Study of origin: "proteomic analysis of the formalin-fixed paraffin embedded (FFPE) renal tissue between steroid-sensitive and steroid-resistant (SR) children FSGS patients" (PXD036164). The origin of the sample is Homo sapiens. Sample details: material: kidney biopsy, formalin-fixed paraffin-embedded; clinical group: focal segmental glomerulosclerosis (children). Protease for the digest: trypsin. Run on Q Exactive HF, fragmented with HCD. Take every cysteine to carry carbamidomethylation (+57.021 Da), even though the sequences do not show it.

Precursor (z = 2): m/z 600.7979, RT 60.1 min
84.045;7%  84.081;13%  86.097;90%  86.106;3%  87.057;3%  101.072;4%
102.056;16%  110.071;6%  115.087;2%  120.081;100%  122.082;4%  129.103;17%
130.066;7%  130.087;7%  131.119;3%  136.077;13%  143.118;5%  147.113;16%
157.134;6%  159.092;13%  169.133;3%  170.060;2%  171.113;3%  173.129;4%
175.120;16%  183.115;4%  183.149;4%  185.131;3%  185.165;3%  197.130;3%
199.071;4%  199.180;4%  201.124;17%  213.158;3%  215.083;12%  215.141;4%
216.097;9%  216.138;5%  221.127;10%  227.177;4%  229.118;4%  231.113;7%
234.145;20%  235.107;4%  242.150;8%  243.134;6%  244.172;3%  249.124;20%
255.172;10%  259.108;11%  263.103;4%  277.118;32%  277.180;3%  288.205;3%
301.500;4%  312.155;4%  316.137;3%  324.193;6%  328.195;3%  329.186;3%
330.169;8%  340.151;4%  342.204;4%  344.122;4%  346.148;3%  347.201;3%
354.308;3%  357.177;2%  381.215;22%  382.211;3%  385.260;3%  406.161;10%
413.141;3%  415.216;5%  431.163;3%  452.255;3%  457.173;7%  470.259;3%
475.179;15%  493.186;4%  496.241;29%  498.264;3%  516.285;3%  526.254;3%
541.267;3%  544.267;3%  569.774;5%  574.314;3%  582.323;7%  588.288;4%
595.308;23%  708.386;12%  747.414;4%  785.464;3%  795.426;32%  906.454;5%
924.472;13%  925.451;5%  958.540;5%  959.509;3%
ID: [+27.9949]-TFESLVDFSK 0.80
Peak assignments: imm(E-H2O) (84.045), imm(K-NH3) (84.081), imm(L/I) (86.097), a1 (102.056), imm(F) (120.081), y1-H2O (129.103), y1-NH3 (130.087), y1 (147.113), int. SL-CO (173.129), int. SL-H2O (183.115), int. LV-CO (185.165), int. SL (201.124), int. LV (213.158), y2-H2O (216.138), y2 (234.145), int. FS (235.107), a2 (249.124), b2-H2O (259.108), int. DF (263.103), b2 (277.118), int. ESL-H2O (312.155), int. ESL (330.169), y3 (381.215), b3 (406.161), int. SLVD (415.216), b4-H2O (475.179), y4 (496.241), y5 (595.308), y6 (708.386), y7 (795.426), y8-H2O (906.454), y8 (924.472)